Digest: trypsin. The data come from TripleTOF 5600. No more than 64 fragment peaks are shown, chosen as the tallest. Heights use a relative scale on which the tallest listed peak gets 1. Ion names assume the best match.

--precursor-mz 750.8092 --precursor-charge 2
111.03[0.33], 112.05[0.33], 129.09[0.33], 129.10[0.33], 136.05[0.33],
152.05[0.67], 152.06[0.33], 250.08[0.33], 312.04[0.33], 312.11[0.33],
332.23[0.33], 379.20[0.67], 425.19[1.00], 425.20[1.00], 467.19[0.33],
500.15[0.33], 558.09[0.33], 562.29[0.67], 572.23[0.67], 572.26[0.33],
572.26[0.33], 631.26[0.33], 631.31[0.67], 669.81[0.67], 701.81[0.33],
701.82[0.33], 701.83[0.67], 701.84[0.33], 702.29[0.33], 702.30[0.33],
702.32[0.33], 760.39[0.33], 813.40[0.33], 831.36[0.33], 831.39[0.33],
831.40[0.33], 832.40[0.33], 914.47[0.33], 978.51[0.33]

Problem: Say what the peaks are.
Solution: 332.23 y3 | 562.29 y5 | 312.11 b3 | 425.20 b4 | 572.23 b5 | 631.31 y6-H3PO4 | 831.39 y8-H3PO4 | 701.81 parent-H3PO4(2+) | 832.40 y8-H3PO4 iso1

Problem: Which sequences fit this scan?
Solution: [Gln->pyro-Glu]-QAELM[Oxidation]AES[Phospho]DDGKK
How sure: 0.99

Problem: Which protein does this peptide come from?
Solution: ATP-dependent Clp protease proteolytic subunit (CHLRE_12g500950v5, A8IJ60), residues 323 to 335.

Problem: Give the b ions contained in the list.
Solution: b3, b4 and b5.